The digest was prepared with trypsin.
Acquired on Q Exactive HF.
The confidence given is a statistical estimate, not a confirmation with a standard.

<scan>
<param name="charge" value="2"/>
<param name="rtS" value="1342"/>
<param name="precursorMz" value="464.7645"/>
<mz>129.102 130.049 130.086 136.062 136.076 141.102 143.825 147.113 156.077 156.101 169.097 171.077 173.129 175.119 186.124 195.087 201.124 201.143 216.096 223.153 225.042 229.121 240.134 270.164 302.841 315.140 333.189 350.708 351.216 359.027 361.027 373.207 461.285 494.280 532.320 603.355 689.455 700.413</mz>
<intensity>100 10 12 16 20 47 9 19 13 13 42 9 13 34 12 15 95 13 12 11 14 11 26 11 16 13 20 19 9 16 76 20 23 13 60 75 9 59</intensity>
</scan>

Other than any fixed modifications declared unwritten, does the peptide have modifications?
Negative.

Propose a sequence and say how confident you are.
DIPAAKSAR (0.99)

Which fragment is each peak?
  201.12 a(2)
  603.36 y(6)
  532.32 y(5)
  700.41 y(7)
  175.12 y(1)
  240.13 internal PAA
  461.29 y(4)
  333.19 y(3)
  350.71 y(7)²⁺
  229.12 b(2)

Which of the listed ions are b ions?
b2.

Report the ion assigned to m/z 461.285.
The peak at m/z 461.285 is assigned to y(4), which represents the last 4 residues (KSAR), charge 1+.